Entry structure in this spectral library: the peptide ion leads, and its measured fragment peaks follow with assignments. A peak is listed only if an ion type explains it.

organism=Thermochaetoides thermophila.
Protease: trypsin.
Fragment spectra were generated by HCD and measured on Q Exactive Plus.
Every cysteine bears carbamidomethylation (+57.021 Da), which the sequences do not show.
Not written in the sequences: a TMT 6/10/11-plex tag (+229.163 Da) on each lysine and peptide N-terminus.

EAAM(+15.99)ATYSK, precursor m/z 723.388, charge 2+
230.17;64[whole tag]  331.22;30[a1]  359.21;52[b1]  376.27;26[y1]  402.25;12[a2]
430.25;42[b2]  463.31;31[y2]  473.29;10[a3]  501.29;44[b3]  584.32;23[b4-CH4SO]
626.37;40[y3]  648.32;11[b4]  655.36;22[b5-CH4SO]  691.39;999[precursor-CH4SO^2]  714.38;15[precursor-H2O^2]
727.42;40[y4]  756.41;16[b6-CH4SO]  798.45;41[y5]  881.49;37[y6-CH4SO]  919.47;13[b7-CH4SO]
952.53;32[y7-CH4SO]  1023.57;37[y8-CH4SO]
Estimated confidence: high, 99%

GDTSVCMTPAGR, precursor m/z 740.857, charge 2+
158.09;129[y1-NH3]  175.12;473[y1]  230.17;598[whole tag]  287.19;225[b1]  383.20;553[y4-NH3]
400.23;438[y4]  402.22;999[b2]  503.26;225[b3]  590.30;168[b4]  661.37;207[a5]
689.37;413[b5]  849.40;337[b6]  980.44;236[b7]
Estimated confidence: high, 99%

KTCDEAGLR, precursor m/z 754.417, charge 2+
158.09;42[y1-NH3]  175.12;393[y1]  230.17;217[whole tag]  328.20;26[y3-NH3]  345.22;40[y3]
416.26;404[y4]  482.27;105[b4^2]  545.30;839[y5]  546.79;96[b5^2]  559.43;36[a1]
582.31;64[b6^2]  587.43;169[b1]  610.82;161[b7^2]  660.33;39[y6]  667.36;176[b8^2]
745.41;401[precursor-H2O^2]  745.91;999[precursor-NH3^2]  820.36;46[y7]  921.41;153[y8]  963.53;859[b4]
1064.58;56[a5]  1092.58;275[b5]  1163.61;48[b6]  1220.63;129[b7]  1305.72;90[a8]
1333.71;257[b8]
Estimated confidence: high, 99%

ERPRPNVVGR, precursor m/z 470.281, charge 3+
112.09;39[immonium R-NH3]  158.09;43[y1-NH3]  175.12;132[y1]  215.11;26[y2-NH3]  230.17;160[whole tag]
232.14;25[y2]  321.19;21[y6^2]  350.88;24[y9^3]  359.21;23[b1]  384.74;21[b4^2]
447.77;53[y8^2]  464.61;999[precursor-NH3^3]  481.77;37[b6-NH3^2]  498.29;37[b2-NH3]  517.30;78[y9-NH3^2]
525.82;75[y9^2]  531.31;30[b7-NH3^2]  544.32;21[y5]  580.84;37[b8-NH3^2]  609.35;38[b9-NH3^2]
641.37;141[y6]  780.45;26[y7-NH3]
Estimated confidence: high, 99%